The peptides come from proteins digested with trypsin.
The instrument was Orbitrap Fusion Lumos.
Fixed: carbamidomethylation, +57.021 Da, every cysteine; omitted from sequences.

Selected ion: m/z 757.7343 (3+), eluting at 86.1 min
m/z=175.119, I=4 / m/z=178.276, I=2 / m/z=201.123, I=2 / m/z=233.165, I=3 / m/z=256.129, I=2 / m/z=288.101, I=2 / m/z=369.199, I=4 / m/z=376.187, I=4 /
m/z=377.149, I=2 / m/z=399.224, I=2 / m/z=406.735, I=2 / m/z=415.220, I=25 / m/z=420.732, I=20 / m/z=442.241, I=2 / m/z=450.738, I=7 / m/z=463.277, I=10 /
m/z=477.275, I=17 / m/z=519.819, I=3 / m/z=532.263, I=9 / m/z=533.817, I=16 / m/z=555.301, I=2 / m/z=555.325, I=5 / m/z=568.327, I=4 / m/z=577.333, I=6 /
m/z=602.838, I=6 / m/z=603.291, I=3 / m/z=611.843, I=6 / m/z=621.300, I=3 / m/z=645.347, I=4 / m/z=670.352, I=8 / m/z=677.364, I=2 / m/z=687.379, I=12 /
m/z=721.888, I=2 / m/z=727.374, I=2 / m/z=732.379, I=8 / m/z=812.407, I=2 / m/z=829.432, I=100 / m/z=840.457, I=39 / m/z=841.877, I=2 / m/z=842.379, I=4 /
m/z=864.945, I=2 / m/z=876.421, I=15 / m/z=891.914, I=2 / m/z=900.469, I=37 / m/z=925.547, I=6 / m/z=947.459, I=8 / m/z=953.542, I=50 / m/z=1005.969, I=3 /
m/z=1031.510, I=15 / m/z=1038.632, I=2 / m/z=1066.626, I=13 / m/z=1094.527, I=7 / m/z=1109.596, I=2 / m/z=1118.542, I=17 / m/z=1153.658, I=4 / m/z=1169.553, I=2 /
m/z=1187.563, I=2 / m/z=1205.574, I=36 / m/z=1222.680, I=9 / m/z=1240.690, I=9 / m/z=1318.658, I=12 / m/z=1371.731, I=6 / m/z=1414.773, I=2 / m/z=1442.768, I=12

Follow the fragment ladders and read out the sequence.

Precursor m/z 757.7343 at 3+ works out to 2270.181 Da neutral mass.

Stepping through the y ions from the C-terminus, beginning from water plus a proton (19.018):
y1 175.119: +156.101 = R
y3 369.199: +194.080 = a gap that could be G + H
y4 532.263: +163.064 = Y
y5 645.347: +113.084 = L/I
y6 732.379: +87.032 = S
y7 829.432: +97.053 = P
y8 900.469: +71.037 = A
y9 1031.510: +131.041 = M
y10 1118.542: +87.032 = S
y11 1205.574: +87.032 = S
y12 1318.658: +113.084 = L/I
Gap from the last y ion to MH+: 952.53 = an open gap

b ladder, starting at 1.007 for a proton, read from the N-terminus:
b 442.241: +441.234 = an open gap
b 555.325: +113.084 = L/I
b 670.352: +115.027 = D
b 840.457: +170.105 = a gap that could be A + V, or G + L/I
b 953.542: +113.085 = L/I
b 1066.626: +113.084 = L/I
b 1153.658: +87.032 = S
b 1240.690: +87.032 = S
b 1371.731: +131.041 = M
b 1442.768: +71.037 = A

That gives {441.234}LD{170.105}LLSSMAPSLY{194.080}R; these steps do not settle the rest. I and L are not distinguished.

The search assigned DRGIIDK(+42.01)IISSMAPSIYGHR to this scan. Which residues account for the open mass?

441.234 = DRGI (calculated 441.234)
170.105 = K(+42.01) (calculated 170.106)
194.080 = GH (calculated 194.080)
Peptide mass: 2270.184 Da (calculated).

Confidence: probable, 90%
Marked peaks: 829.432 y(7), 953.542 b(8), 840.457 b(7), 900.469 y(8), 1205.574 y(11), 415.220 y(7)(2+), 420.732 b(7)(2+), 477.275 b(8)(2+), 1118.542 y(10), 533.817 b(9)(2+), 1031.510 y(9), 1066.626 b(9), 1442.768 b(13), 1318.658 y(12), 1222.680 b(11)-18, 532.263 y(4), 1240.690 b(11), 732.379 y(6), 670.352 b(6), 450.738 y(8)(2+), 611.843 b(11)-18(2+), 577.333 b(10)(2+), 925.547 a(8), 1371.731 b(12), 555.325 b(5), 568.327 b(10)-18(2+), 369.199 y(3), 1153.658 b(10), 645.347 y(5), 175.119 y(1), 603.291 y(11)(2+), 399.224 IDK(+42.01) internal, 256.129 APS internal, 1038.632 a(9), 677.364 b(12)-18(2+), 1414.773 a(13), 442.241 b(4), 377.149 SSMA internal, 721.888 b(13)(2+), 201.123 IS internal, 1187.563 y(11)-18, 812.407 y(7)-17